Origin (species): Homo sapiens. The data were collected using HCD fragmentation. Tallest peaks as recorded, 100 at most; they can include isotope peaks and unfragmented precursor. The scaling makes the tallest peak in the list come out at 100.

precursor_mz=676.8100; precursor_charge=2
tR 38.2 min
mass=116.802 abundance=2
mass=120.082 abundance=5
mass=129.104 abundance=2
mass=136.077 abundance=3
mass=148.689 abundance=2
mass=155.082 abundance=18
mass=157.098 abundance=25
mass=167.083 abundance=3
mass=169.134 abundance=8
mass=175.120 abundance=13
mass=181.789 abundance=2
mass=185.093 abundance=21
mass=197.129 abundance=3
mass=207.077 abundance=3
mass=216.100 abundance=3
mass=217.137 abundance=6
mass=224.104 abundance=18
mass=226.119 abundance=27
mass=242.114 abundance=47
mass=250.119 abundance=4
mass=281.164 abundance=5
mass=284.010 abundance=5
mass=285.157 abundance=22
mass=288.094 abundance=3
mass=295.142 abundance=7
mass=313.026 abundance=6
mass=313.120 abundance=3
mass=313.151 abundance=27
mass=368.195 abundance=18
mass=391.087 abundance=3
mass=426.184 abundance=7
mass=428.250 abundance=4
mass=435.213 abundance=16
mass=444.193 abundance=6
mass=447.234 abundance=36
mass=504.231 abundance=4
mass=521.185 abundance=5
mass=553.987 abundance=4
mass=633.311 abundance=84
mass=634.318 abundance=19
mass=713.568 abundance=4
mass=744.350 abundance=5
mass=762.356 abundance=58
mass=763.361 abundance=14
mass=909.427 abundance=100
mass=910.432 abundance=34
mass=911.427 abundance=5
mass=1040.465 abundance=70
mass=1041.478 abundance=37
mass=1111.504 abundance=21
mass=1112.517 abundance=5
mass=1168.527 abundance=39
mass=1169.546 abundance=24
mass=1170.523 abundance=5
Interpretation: SPGAMFEWGSQR [0.99]
Formula: C59H85N17O18S; Calculated mass: 1351.5979 Da; Intensity explained: 80%; Bond coverage: 8 of 11; Neutral mass: 1351.605 Da; Residues whose order the peaks leave open: S1-P2, G9-Q11
Ions assigned: 120.082 = immonium F, 155.082 = PG internal, 157.098 = a(2), 167.083 = b(2)-H2O, 175.120 = y(1), 185.093 = b(2), 216.100 = SQ internal, 224.104 = b(3)-H2O, 226.119 = PGA internal, 242.114 = b(3), 285.157 = a(4), 295.142 = b(4)-H2O, 313.151 = b(4), 426.184 = b(5)-H2O, 444.193 = b(5), 447.234 = y(4), 504.231 = PGAMF internal, 633.311 = y(5), 634.318 = y(5) iso1, 744.350 = y(6)-H2O, 762.356 = y(6), 763.361 = y(6) iso1, 909.427 = y(7), 910.432 = y(7) iso1, 911.427 = y(7) iso2, 1040.465 = y(8), 1111.504 = y(9), 1168.527 = y(10)